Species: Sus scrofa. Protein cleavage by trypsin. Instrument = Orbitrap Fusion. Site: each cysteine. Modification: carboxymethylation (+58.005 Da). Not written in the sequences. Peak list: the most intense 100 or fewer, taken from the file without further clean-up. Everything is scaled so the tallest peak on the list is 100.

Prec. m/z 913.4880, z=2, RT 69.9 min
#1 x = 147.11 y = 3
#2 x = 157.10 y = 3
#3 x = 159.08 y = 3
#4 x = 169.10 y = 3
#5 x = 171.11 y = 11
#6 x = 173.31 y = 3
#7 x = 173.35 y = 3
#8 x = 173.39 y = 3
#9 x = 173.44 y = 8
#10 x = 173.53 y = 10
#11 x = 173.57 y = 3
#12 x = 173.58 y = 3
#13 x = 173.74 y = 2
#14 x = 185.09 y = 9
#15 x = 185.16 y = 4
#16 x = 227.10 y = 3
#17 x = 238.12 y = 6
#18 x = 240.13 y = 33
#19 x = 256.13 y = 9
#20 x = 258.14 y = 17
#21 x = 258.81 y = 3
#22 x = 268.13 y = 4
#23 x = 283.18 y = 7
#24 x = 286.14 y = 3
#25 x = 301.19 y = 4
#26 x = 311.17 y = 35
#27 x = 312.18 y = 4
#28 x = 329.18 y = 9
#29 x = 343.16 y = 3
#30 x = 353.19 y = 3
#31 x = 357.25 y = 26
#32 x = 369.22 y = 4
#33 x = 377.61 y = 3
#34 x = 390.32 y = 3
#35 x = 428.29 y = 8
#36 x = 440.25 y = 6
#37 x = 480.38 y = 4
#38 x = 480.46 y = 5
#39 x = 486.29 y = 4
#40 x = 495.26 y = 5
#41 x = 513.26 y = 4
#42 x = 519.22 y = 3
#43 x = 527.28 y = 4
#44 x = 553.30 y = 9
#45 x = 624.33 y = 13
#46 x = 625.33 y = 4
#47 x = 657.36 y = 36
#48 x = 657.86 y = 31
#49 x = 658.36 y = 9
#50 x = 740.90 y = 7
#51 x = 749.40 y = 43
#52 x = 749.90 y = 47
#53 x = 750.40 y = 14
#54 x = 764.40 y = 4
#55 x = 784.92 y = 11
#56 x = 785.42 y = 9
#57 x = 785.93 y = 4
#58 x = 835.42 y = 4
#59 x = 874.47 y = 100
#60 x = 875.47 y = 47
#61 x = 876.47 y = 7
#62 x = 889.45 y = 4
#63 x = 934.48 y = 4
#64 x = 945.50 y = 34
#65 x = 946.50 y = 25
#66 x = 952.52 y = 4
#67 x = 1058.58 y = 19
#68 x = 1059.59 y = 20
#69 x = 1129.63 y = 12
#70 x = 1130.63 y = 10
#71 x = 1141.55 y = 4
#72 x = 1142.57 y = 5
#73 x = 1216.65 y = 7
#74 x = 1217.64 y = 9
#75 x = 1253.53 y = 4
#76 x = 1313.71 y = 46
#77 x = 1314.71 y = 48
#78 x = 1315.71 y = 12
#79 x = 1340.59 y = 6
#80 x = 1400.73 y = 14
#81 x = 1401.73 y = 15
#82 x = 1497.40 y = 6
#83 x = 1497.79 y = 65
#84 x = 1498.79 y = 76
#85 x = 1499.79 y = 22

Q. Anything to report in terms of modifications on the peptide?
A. The answer is no.

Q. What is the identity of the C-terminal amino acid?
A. The residue is lysine (K).

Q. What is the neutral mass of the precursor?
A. Computed: 1824.961 Da. Method: (m/z − 1.00728) × 2.

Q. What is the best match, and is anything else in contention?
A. AVSAPSPSALAPGYAEPLK
Match probability: 99%
Other contenders: n/a

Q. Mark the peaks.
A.
y1: 147.11
y3: 357.25
y4: 486.29
y8: 874.47
y9: 945.50
y10: 1058.58
y11: 1129.63
y12: 1216.65
y13: 1313.71
y13 2+: 657.36
y14: 1400.73
y15: 1497.79
y15 2+: 749.40
y16 2+: 784.92
b2: 171.11
b3: 258.14
b4: 329.18
b6: 513.26
y15-NH3 2+: 740.90
b3-H2O: 240.13
b4-H2O: 311.17
b6-H2O: 495.26
b11-H2O: 934.48
a4: 301.19
internal PS-CO: 157.10
internal SA: 159.08
internal AP: 169.10
internal PS: 185.09
internal EP: 227.10
internal SAP-H2O: 238.12
internal SAP: 256.13
internal SAPS: 343.16
internal PSPSAL: 553.30
b4-H2O 13C: 312.18
y13 2+ 13C: 657.86
y13 2+ 13C2: 658.36
y15 2+ 13C: 749.90
y15 2+ 13C2: 750.40
y16 2+ 13C: 785.42
y16 2+ 13C2: 785.93
y8 13C: 875.47
y8 13C2: 876.47
y9 13C: 946.50
y10 13C: 1059.59
y11 13C: 1130.63
y13 13C: 1314.71
y13 13C2: 1315.71
y14 13C: 1401.73
y15 13C: 1498.79
y15 13C2: 1499.79

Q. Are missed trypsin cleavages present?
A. Count: 0.

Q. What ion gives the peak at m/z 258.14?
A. You are looking at b3 at m/z 258.14, which corresponds to the first 3 residues (AVS), charge 1+.